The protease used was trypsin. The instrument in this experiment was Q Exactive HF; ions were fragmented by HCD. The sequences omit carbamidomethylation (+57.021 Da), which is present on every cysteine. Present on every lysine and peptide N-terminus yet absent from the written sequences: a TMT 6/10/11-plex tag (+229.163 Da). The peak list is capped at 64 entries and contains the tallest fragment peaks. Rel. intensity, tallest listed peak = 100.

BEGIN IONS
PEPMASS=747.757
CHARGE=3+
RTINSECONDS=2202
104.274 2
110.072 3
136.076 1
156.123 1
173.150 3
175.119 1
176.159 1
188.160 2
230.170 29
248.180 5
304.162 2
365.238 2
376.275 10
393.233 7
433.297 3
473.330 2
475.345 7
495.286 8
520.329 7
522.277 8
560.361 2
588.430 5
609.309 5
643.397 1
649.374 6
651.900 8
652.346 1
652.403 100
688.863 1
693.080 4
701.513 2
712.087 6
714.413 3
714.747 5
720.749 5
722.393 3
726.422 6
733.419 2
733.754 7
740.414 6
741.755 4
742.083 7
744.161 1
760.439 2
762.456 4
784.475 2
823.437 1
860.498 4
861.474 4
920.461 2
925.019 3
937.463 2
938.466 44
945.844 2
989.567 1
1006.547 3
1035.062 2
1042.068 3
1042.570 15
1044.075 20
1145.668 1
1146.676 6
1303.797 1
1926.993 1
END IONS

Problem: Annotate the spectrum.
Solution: 376.275 y1 +K; 433.297 y2 +G; 520.329 y3 +S; 649.374 y4 +E; 762.456 y5 +L; 560.361 y6^2+ +K; 1303.797 y8 +PS; 652.403 y8^2+; 760.439 y10^2+ +TD; 860.498 y12^2+ +SL; 925.019 y13^2+ +E; 393.233 b1 +Y; 522.277 b2 +E; 609.309 b3 +S; 722.393 b4 +L; 823.437 b5 +T; 938.466 b6 +D; 740.414 b9^2+ +PSK; 861.474 b11^2+ +LE; 643.397 y8-H2O^2+; 920.461 b6-H2O; 365.238 a1; 741.755 precursor-H2O^3+; 742.083 precursor-NH3^3+; 784.475 internal PSKLE; 136.076 Imm-Y; 230.170 whole tag

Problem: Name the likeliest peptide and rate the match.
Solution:
1) YESLTDPSKLESGK	0.99